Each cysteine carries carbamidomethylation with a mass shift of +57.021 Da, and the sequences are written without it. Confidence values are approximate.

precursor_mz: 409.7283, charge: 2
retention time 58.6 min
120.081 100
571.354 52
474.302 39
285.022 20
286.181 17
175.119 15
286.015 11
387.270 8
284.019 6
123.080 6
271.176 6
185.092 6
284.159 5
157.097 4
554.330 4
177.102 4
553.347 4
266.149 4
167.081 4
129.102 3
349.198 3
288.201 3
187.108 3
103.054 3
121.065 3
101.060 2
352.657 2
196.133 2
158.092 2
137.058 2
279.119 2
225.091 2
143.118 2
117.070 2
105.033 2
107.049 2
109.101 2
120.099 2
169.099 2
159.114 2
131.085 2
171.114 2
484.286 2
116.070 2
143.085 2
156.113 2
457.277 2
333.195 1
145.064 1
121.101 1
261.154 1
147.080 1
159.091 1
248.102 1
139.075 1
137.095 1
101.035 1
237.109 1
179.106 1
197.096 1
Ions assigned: b(1) 101.035, immonium F 120.081, PS-CO internal 157.097, y(1)-NH3 158.092, SV-CO internal 159.114, PS-H2O internal 167.081, y(1) 175.119, PS internal 185.092, SV internal 187.108, b(2) 248.102, PSV-H2O internal 266.149, y(2)-NH3 271.176, PSV internal 284.159, y(5) 2+ 286.181, y(2) 288.201, y(3) 387.270, y(4)-NH3 457.277, y(4) 474.302, y(5)-H2O 553.347, y(5)-NH3 554.330, y(5) 571.354
Assignment: (carb)-GFPSVLR, 85% or another sequence or form, 15%
Elemental formula: C37H59N11O10; Calculated mass: 817.4446 Da; Mass error: -3.2 ppm; Matched intensity: 72%; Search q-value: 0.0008; Measured neutral mass: 817.442 Da; Residues the ladder does not order: none

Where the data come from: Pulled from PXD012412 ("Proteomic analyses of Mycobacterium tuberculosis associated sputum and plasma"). Species listed for the study: Mycobacterium tuberculosis and Homo sapiens. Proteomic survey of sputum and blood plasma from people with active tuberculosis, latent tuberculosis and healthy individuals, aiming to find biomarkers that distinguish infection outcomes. The sample: material: blood plasma; extract: FASP tryptic digest. The digest was prepared with trypsin. MS2 spectra: HCD, acquired on Q Exactive.